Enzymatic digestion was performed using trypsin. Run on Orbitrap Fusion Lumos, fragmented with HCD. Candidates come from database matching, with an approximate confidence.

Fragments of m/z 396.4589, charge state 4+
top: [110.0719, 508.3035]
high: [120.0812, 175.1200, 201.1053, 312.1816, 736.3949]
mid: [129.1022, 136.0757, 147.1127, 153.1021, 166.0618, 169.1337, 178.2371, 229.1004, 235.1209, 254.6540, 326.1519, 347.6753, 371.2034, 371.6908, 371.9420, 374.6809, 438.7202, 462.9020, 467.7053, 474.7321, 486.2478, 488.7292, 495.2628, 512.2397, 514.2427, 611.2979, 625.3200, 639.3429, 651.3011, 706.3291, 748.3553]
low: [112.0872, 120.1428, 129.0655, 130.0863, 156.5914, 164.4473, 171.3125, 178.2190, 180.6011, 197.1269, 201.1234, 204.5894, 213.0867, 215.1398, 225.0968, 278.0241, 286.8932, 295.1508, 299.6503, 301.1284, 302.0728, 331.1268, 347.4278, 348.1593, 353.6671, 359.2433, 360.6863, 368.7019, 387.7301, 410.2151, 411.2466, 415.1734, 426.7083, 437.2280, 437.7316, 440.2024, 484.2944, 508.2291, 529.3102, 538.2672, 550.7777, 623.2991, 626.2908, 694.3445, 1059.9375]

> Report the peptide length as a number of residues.
13 residues.

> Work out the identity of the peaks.
110.0719 -> imm. H, 112.0872 -> imm. R-NH3, 136.0757 -> imm. Y, 156.5914 -> y2^2, 169.1337 -> a2, 175.1200 -> y1, 197.1269 -> b2, 201.1053 -> int(PM-CO), 229.1004 -> int(PM), 235.1209 -> int(PH), 254.6540 -> y4^2, 295.1508 -> y2-NH3, 301.1284 -> int(HY), 312.1816 -> y2, 347.4278 -> y11^4, 368.7019 -> y6^2, 371.6908 -> y12^4, 371.9420 -> y12^4 iso1, 411.2466 -> y3, 415.1734 -> int(HYN), 437.2280 -> y7^2, 437.7316 -> y7^2 iso1, 462.9020 -> y11^3, 508.3035 -> y4, 514.2427 -> int(HYNV), 538.2672 -> b9^2, 611.2979 -> b5, 625.3200 -> y10^2, 639.3429 -> y5, 736.3949 -> y6, 748.3553 -> int(PHYNVH)

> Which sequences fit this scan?
VPHYNVHPMPVHR
Probability correct: 99%